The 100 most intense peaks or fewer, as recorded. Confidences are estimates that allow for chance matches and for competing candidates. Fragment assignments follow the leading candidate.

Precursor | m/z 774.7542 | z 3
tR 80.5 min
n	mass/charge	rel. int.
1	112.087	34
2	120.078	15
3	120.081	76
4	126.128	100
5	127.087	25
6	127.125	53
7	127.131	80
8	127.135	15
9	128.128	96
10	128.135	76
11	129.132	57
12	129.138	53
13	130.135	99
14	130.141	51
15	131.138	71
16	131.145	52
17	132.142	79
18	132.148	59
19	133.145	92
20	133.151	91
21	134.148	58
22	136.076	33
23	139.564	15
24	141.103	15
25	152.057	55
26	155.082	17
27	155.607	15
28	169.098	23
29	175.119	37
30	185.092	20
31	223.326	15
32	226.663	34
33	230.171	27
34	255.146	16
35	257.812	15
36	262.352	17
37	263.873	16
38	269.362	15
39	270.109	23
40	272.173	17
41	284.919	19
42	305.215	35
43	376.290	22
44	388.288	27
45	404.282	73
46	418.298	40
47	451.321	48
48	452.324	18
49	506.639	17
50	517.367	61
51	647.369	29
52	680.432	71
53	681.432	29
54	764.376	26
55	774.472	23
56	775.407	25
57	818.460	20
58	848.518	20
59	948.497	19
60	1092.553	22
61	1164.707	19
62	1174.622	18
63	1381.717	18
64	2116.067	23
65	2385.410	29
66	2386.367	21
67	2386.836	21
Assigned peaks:
175.12 y1
272.17 y2
764.38 y6
948.50 y8
1092.55 y10
404.28 b1
517.37 b2
680.43 b3
848.52 b5
255.15 y2-NH3
376.29 a1
270.11 internal GPD
112.09 Imm-R-NH3
120.08 Imm-F
136.08 Imm-Y
305.22 cleaved tag
126.13 reporter
127.13 reporter
127.13 reporter
127.14 reporter
128.13 reporter
128.14 reporter
129.13 reporter
129.14 reporter
130.14 reporter
130.14 reporter
131.14 reporter
131.15 reporter
132.14 reporter
132.15 reporter
133.15 reporter
133.15 reporter
134.15 reporter
681.43 b3 13C
Peptide candidates:
1) [TMTpro]-VLYPALGPDGSALFDMVPR	99%
Monoisotopic mass: 2321.2414 Da
Mass error: -0.3 ppm
Share of listed intensity explained: 70%
Backbone bonds with an ion: 9 of 18
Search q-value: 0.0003
Neutral mass: 2321.241 Da

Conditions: Taxonomy: Homo sapiens. Recorded for this sample: strain: LNCaP; material: nuclear lysate. The digestion used trypsin. Fragmentation by HCD; spectra measured on Orbitrap Exploris 480.